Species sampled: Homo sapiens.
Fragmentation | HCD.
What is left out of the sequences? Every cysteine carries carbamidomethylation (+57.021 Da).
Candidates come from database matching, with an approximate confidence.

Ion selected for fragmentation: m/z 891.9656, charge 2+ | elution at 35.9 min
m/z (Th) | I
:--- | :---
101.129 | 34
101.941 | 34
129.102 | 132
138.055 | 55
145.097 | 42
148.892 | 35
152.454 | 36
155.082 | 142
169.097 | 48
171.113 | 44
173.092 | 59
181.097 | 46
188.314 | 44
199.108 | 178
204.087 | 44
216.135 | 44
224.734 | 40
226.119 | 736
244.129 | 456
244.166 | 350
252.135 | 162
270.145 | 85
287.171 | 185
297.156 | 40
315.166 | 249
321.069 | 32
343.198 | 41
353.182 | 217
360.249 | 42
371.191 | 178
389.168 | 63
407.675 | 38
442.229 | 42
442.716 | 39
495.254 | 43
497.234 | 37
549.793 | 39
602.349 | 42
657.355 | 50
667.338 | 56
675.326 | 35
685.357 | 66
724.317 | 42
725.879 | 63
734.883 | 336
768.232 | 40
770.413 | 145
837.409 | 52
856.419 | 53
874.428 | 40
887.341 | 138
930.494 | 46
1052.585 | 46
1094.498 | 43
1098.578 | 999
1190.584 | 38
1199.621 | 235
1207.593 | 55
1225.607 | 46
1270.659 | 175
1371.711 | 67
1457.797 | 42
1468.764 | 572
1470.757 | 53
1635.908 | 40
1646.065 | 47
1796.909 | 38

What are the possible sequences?
ATAAPTATPAAQESGTIPK (prob. 0.99)

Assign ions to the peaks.
244.17  y2+
602.35  y6+
930.49  y9+
1098.58  y11+
549.79  y11++
1199.62  y12+
1270.66  y13+
1371.71  y14+
1468.76  y15+
734.88  y15++
770.41  y16++
173.09  b2+
244.13  b3+
315.17  b4+
685.36  b8+
129.10  y1-H2O+
725.88  y15-H2O++
155.08  b2-H2O+
226.12  b3-H2O+
297.16  b4-H2O+
495.25  b6-H2O+
667.34  b8-H2O+
145.10  a2+
216.14  a3+
287.17  a4+
657.36  a8+
169.10  int(AP)
171.11  int(PT-CO)
181.10  int(PT-H2O)
199.11  int(PT)
252.14  int(APT-H2O)
270.15  int(APT)
371.19  int(PTAT)
497.23  int(PAAQE)

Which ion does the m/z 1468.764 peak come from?
The peak at m/z 1468.764 comes from y15+, that is, the last 15 residues (PTATPAAQESGTIPK), charge 1+.

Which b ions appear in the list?
b2, b3, b4 and b8.

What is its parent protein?
Alkyldihydroxyacetonephosphate synthase, peroxisomal (AGPS, O00116), residues 67 to 85.